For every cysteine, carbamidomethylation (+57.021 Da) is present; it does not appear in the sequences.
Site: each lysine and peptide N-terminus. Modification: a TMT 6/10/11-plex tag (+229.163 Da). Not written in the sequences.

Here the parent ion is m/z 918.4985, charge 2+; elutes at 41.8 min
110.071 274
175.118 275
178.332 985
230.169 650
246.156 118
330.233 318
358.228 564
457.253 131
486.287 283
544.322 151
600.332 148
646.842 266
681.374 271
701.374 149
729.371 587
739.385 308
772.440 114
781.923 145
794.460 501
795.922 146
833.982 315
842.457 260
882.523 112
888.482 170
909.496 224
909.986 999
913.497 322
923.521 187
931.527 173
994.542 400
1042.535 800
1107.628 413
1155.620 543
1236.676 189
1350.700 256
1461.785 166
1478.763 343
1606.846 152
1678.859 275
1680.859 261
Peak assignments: y1 +R = 175.118, y2 +A = 246.156, y5 +ANL = 544.322, y6 +H = 681.374, y7 +L = 794.460, y9 +AE = 994.542, y10 +L = 1107.628, y11 +E = 1236.676, y12 +N = 1350.700, y13 +Q = 1478.763, b1 +Q = 358.228, b2 +Q = 486.287, b3 +N = 600.332, b4 +E = 729.371, b5 +L = 842.457, b6 +A = 913.497, b7 +E = 1042.535, b8 +L = 1155.620, b9^2 +H = 646.842, b11^2 +AN = 739.385, b12^2 +L = 795.922, a1 = 330.233, a4 = 701.374, precursor-18^2 = 909.496, precursor-17^2 = 909.986, Imm-H = 110.071, whole tag = 230.169
Leading candidate: QQNELAELHANLAR
Match confidence: 0.99
Modified residues: only the fixed ones; Formula: C75[13C]4H131N24[15N]O25; Theoretical neutral mass: 1834.9852 Da; Mass error: -1.5 ppm; Neutral mass: 1834.982 Da; Residues the ladder does not order: A10-N11

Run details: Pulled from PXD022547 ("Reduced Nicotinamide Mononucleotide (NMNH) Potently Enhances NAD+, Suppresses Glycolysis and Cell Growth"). Biological source: Homo sapiens. Proteins extracted in 8 M urea, reduced, alkylated, trypsin digested 14 h, TMT sixplex labelled, pooled, desalted, HPLC fractionated; nano-LC-MS/MS on Orbitrap Fusion Lumos in data-dependent acquisition. Recorded for this sample: material: cultured cells. Proteins were cut into peptides with trypsin. Acquired on Orbitrap Fusion Lumos with HCD.